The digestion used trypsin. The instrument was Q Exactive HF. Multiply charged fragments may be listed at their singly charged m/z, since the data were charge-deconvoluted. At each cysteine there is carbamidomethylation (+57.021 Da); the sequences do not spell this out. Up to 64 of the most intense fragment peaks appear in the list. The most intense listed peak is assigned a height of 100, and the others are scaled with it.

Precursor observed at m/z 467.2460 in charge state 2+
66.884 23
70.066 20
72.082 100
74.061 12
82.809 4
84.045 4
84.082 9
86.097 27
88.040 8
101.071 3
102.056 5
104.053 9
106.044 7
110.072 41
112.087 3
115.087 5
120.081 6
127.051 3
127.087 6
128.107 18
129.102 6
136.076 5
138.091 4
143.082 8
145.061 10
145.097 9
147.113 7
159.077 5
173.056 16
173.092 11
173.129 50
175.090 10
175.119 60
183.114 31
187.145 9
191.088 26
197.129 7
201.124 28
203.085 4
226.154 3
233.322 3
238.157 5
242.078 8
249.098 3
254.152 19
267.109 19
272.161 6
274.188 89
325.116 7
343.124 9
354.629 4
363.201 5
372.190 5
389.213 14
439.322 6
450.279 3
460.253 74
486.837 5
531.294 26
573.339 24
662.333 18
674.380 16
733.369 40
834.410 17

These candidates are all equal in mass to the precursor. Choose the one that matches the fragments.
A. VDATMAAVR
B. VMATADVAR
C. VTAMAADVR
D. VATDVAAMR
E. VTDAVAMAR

C = VTAMAADVR. b and y ions matched: 3 for A, 4 for B, 10 for C, 4 for D and 4 for E.

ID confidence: very strong
Fragment matches: 175.119 is y1 | 274.188 is y2 | 389.213 is y3 | 460.253 is y4 | 531.294 is y5 | 662.333 is y6 | 733.369 is y7 | 834.410 is y8 | 201.124 is b2 | 272.161 is b3 | 372.190 is y3-NH3 | 183.114 is b2-H2O | 254.152 is b3-H2O | 173.129 is a2 | 115.087 is AA-CO internal | 143.082 is AA internal | 145.097 is TA-CO internal | 173.092 is TA internal | 175.090 is AM-CO internal | 203.085 is AM internal | 72.082 is Imm-V | 74.061 is Imm-T | 88.040 is Imm-D | 104.053 is Imm-M | 112.087 is Imm-R-NH3